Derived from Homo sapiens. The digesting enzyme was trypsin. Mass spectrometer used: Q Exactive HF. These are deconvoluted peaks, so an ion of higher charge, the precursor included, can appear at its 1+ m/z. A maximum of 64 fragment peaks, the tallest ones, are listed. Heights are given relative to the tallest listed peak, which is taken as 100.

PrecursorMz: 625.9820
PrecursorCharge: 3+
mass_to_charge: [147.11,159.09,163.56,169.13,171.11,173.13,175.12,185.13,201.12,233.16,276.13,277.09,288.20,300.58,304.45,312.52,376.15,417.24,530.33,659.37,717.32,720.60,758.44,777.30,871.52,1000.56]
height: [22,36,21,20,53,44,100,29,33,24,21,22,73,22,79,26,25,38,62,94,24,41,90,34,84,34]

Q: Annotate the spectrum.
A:
175.12  y1
288.20  y2
417.24  y3
530.33  y4
659.37  y5
758.44  y6
871.52  y7
1000.56  y8
171.11  b2
777.30  b7

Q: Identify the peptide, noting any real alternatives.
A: AVQDSEM[+15.9949]VELVELEIR (prob. 99%)